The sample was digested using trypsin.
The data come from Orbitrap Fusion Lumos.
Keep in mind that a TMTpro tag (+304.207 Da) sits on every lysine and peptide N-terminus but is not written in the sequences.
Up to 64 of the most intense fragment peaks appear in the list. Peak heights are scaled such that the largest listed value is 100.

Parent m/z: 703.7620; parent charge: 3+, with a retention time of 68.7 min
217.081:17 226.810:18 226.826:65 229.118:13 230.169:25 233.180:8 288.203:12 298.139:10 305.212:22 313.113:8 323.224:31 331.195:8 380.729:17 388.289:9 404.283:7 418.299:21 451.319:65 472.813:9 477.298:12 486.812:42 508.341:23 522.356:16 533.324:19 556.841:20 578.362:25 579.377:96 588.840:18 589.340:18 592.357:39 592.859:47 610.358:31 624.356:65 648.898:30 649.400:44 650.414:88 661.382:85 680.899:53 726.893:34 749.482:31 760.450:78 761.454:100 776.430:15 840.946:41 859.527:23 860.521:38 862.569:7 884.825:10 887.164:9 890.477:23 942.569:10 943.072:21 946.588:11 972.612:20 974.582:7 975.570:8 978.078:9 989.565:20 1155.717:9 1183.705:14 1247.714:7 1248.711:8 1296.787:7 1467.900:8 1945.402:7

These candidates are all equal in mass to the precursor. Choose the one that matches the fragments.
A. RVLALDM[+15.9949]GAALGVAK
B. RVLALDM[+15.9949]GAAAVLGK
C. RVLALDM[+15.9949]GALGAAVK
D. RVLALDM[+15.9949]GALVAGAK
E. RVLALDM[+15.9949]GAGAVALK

Choice D (RVLALDM[+15.9949]GALVAGAK). The b and y ions that match come to 8 for A, 8 for B, 9 for C, 12 for D and 7 for E.

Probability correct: 99%
Assignments:
305.212 whole tag
451.319 y1
486.812 b6++
522.356 y2
579.377 y3
588.840 b8++
589.340 b8++ isotope
624.356 b9++
650.414 y4
680.899 b10++
749.482 y5
862.569 y6
972.612 b6
1183.705 b9-CH4SO
1247.714 b9
1248.711 b9 isotope
1296.787 b10-CH4SO